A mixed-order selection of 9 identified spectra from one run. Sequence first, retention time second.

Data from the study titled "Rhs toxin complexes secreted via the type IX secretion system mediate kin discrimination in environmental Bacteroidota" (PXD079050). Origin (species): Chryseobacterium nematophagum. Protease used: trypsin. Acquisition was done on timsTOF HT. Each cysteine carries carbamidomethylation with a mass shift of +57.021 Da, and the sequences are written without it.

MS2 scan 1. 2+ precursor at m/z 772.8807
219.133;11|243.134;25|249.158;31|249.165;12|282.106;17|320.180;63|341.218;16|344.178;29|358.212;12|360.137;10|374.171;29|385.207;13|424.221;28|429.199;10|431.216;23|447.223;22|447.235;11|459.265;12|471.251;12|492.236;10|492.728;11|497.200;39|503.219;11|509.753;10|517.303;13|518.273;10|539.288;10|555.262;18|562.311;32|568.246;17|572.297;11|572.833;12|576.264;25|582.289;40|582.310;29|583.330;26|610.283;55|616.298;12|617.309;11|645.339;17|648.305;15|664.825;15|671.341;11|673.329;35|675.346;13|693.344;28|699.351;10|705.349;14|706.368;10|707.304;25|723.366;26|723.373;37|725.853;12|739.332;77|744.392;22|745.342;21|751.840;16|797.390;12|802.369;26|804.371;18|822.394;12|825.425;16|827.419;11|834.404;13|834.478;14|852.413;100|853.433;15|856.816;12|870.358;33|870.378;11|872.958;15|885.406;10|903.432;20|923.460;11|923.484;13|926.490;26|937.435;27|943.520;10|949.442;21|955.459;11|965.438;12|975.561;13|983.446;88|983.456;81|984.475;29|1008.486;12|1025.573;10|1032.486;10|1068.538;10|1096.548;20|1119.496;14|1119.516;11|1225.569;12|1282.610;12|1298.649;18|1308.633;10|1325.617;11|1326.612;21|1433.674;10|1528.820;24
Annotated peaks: y2 = 219.133, y3 = 320.180, y5 = 562.311, y6 = 693.344, y7 = 822.394, b3 = 424.221, b5 = 610.283, b6 = 723.373, b7 = 852.413, b8 = 983.456, b9 = 1096.548, b10 = 1225.569, b11 = 1326.612, y4-18 = 431.216, y6-18 = 675.346, y7-18 = 804.371, b6-18 = 705.349, b7-18 = 834.404, b8-18 = 965.438, b11-18 = 1308.633, a2 = 249.158, a5 = 582.289, a8 = 955.459, a9 = 1068.538, internal LET = 344.178, internal LEM = 374.171, internal GELE = 429.199, internal FGEL = 447.223, internal YFGE = 497.200, internal ELEM = 503.219
Leading candidate: IYFGELEMLETSL
Certainty: 99%
Recorded at 69.1 min

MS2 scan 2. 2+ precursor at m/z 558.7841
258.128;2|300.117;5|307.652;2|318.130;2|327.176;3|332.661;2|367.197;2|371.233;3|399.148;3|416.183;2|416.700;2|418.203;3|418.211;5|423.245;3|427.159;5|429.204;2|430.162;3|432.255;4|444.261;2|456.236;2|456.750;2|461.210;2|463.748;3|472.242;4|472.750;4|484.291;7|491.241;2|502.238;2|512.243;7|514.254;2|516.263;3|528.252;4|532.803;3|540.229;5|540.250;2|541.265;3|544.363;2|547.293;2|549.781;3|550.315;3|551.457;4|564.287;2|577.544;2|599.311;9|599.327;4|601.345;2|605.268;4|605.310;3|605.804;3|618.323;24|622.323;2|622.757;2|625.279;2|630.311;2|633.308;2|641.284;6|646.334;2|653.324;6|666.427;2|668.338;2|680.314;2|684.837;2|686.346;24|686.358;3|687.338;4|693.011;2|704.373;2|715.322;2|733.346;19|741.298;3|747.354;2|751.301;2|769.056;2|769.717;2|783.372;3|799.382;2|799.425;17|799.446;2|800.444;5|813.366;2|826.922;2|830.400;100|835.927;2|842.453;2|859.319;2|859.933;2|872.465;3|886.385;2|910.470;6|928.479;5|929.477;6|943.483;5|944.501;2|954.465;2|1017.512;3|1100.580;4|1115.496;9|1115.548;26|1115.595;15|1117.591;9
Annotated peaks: y4 = 484.291, y5 = 599.311, y6 = 686.346, y7 = 799.425, y8 = 928.479, b3 = 318.130, y6-18 = 668.338, y8-18 = 910.470, b3-18 = 300.117, p-18^2 = 549.781
Leading candidate: TSEISDSHLK
Certainty: 99%
Recorded at 19.8 min

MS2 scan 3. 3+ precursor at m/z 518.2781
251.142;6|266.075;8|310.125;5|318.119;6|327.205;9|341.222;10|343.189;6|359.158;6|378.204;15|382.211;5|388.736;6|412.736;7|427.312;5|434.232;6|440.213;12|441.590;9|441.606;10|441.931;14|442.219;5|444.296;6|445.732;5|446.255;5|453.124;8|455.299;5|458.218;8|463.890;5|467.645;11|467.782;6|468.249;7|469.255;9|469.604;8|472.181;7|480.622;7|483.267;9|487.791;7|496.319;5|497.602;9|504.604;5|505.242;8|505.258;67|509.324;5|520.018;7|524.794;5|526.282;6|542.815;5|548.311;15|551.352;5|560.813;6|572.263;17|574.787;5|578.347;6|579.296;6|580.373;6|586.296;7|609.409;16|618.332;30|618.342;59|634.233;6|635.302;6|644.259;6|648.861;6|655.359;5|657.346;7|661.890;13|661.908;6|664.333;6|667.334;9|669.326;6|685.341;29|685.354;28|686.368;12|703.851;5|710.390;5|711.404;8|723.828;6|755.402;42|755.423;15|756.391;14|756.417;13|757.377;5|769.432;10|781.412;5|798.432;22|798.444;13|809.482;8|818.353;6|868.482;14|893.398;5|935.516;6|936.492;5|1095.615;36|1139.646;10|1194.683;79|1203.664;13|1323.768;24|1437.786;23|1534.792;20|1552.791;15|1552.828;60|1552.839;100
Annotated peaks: y4 = 505.258, y5 = 618.342, y6 = 755.402, y6^2 = 378.204, y7 = 868.482, y9 = 1095.615, y9^2 = 548.311, y10 = 1194.683, y11^2 = 661.890, y12 = 1437.786, b3 = 359.158, b5 = 572.263, b6 = 685.354, b7 = 798.432, b8^2 = 468.249, b9^2 = 524.794, y2-17 = 318.119, y12-18^2 = 710.390, b4-18 = 440.213, b6-18 = 667.334, b7-17 = 781.412, p = 1552.828, internal VNL = 327.205, internal NLI = 341.222, internal KVNL = 455.299
Leading candidate: DDKVNLIHIAVCR
Certainty: 99%
Recorded at 38.1 min

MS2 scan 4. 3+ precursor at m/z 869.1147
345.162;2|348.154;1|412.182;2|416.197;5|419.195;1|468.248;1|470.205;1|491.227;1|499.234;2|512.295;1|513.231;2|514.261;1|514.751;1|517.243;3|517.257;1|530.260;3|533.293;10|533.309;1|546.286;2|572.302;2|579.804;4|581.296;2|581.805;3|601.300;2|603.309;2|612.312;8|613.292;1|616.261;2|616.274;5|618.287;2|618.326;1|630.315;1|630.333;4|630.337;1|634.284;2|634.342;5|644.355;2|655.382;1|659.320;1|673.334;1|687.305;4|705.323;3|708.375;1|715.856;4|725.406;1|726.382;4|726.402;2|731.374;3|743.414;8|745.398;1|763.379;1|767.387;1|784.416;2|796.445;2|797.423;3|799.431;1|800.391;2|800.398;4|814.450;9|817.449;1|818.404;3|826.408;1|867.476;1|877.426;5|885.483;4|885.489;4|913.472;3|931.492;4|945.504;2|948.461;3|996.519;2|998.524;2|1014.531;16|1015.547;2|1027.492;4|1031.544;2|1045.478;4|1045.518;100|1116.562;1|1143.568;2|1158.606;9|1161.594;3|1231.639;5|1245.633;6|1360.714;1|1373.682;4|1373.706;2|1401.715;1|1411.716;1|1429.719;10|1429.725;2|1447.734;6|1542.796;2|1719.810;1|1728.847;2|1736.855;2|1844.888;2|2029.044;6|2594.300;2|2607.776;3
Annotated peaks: y5 = 533.293, y6 = 634.342, y7 = 763.379, y8 = 877.426, y9 = 948.461, y10 = 1045.518, y11 = 1158.606, y11^2 = 579.804, y12 = 1245.633, y13 = 1373.682, b3 = 345.162, b4 = 416.197, b5 = 517.243, b6 = 630.333, b7 = 743.414, b8 = 814.450, b9 = 885.489, b10 = 1014.531, b11 = 1161.594, b14 = 1447.734, y10-18^2 = 514.261, y10-17^2 = 514.751, y18-18 = 1844.888, b5-18 = 499.234, b6-18 = 612.312, b7-18 = 725.406, b7-17 = 726.382, b8-18 = 796.445, b8-17 = 797.423, b9-18 = 867.476, b10-18 = 996.519, b14-18 = 1429.719, b15-18 = 1542.796, internal AEF = 348.154, internal PANE = 412.182, internal AAEF = 419.195, internal PANET = 513.231
Leading candidate: MVNATLLAAEFAQSLPANETPSTTK
Certainty: 99%
Recorded at 59.9 min

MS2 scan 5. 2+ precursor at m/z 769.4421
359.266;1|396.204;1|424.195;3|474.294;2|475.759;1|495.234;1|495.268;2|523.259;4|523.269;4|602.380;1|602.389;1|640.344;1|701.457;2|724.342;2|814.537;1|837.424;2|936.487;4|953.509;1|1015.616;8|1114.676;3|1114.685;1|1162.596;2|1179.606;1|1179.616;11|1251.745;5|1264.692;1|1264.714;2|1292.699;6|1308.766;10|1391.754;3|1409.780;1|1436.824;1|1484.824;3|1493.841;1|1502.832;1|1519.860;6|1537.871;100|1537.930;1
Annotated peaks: y3 = 359.266, y4 = 474.294, y5 = 602.389, y6 = 701.457, y7 = 814.537, y9 = 1015.616, y10 = 1114.685, y11 = 1251.745, y12 = 1308.766, y13 = 1436.824, b4 = 424.195, b5 = 523.259, b7 = 724.342, b8 = 837.424, b9 = 936.487, b11 = 1179.616, b12 = 1292.699, b13 = 1391.754, b11-17 = 1162.596, a5 = 495.268, p = 1537.871
Leading candidate: TQGHVSNIVKDIVK
Certainty: 99%
Recorded at 31.2 min

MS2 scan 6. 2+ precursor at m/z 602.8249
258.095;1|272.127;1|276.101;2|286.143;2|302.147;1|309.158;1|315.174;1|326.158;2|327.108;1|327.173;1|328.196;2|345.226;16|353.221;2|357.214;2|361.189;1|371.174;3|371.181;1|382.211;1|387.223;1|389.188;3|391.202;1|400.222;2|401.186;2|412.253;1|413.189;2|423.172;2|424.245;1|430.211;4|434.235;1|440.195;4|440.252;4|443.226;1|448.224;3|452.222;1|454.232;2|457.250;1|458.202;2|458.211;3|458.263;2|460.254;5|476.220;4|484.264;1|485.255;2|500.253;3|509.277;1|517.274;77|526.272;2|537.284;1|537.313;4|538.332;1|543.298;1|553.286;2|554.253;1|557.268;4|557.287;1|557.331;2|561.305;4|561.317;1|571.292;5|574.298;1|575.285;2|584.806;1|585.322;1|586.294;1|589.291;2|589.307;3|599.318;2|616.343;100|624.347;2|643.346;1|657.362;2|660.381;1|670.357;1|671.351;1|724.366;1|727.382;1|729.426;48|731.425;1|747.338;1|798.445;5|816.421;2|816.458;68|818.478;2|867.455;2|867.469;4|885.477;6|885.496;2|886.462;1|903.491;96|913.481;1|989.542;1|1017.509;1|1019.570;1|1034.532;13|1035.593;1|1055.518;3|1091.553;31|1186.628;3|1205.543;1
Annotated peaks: y3 = 345.226, y4 = 460.254, y5 = 517.274, y6 = 616.343, y7 = 729.426, y8 = 816.458, y9 = 903.491, y10 = 1034.532, y11 = 1091.553, b4 = 389.188, b5 = 476.220, b6 = 589.307, y3-17 = 328.196, y4-17 = 443.226, y6-17 = 599.318, y8-18 = 798.445, y8-17^2 = 400.222, y9-18 = 885.477, y9-17 = 886.462, y10-17 = 1017.509, b4-18 = 371.174, b5-18 = 458.211, b6-18 = 571.292, b7-18 = 670.357, b8-18 = 727.382, a4 = 361.189, a5 = 448.224, a6 = 561.305, internal VGD = 272.127, internal GMS = 276.101, internal SLVG = 357.214, internal SSLV = 387.223
Leading candidate: LGMSSLVGDIGR
Certainty: 99%
Recorded at 45.1 min

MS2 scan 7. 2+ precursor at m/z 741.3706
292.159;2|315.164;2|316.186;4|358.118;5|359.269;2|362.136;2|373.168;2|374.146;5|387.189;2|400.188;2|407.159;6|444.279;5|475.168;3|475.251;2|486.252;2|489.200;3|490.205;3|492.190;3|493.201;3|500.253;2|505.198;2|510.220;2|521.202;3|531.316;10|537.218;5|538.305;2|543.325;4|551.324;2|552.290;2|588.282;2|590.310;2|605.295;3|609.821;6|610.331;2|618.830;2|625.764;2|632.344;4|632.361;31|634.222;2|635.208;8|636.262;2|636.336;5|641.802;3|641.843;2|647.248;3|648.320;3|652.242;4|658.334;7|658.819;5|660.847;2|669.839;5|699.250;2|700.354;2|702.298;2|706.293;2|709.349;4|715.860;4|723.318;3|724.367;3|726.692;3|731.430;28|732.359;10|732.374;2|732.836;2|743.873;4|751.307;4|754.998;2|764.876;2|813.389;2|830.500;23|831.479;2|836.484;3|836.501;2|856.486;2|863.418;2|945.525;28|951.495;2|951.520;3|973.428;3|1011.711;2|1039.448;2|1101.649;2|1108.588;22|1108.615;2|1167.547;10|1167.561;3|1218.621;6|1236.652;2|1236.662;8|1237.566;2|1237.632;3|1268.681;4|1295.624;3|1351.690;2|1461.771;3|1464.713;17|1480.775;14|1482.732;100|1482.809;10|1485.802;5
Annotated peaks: y3 = 359.269, y5 = 531.316, y6 = 632.361, y7 = 731.430, y8 = 830.500, y9 = 945.525, y10 = 1108.588, y11 = 1236.652, y11^2 = 618.830, b3 = 374.146, b4 = 537.218, b5 = 652.242, b6 = 751.307, y11-18^2 = 609.821, b5-18 = 634.222, b5-17 = 635.208, a6 = 723.318, p-18^2 = 732.359, internal TGDL = 387.189, internal QYD = 407.159, internal NQYD = 521.202
Leading candidate: MNQYDVVTGDLVK
Certainty: 99%
Recorded at 40.3 min

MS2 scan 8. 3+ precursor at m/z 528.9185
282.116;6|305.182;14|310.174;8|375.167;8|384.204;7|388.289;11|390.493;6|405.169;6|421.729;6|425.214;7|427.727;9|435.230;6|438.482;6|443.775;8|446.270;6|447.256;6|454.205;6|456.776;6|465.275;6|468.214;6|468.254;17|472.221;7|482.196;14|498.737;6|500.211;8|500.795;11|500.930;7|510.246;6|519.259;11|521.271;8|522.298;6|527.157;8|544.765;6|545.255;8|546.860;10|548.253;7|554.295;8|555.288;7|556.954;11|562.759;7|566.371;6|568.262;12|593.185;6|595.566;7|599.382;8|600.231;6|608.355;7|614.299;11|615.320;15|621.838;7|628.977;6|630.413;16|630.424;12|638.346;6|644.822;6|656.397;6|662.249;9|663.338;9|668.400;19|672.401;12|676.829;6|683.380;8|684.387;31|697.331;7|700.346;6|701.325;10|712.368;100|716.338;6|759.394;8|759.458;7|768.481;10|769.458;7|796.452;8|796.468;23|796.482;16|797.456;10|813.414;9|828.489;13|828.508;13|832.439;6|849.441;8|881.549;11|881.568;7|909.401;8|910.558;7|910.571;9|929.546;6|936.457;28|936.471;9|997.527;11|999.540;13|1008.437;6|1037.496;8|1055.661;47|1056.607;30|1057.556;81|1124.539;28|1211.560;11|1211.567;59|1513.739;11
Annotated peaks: y3 = 305.182, y4 = 468.254, y5 = 615.320, y6 = 712.368, y7 = 849.441, y7^2 = 425.214, y8 = 936.457, y9 = 1037.496, y9^2 = 519.259, y10 = 1124.539, y11 = 1211.567, y9-18^2 = 510.246, internal HPFY = 545.255
Leading candidate: MEISSTSHPFYTGK
Certainty: 99%
Recorded at 30.9 min

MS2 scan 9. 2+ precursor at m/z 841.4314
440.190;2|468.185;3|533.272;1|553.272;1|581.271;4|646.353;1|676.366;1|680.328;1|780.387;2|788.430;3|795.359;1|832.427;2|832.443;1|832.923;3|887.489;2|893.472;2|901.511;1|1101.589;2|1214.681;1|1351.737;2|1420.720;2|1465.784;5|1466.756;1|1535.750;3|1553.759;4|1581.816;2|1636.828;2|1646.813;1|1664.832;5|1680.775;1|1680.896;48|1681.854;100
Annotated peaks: y4 = 533.272, y5 = 646.353, y7 = 887.489, y9 = 1101.589, y10 = 1214.681, y11 = 1351.737, y11^2 = 676.366, y12 = 1465.784, b4 = 468.185, b5 = 581.271, b6 = 680.328, b7 = 795.359, b12 = 1420.720, b13 = 1535.750, a4 = 440.190, a5 = 553.272, p-18^2 = 832.427, p-17^2 = 832.923, p = 1681.854
Leading candidate: TDNHIVDQLIRDDK
Certainty: 99%
Recorded at 34.7 min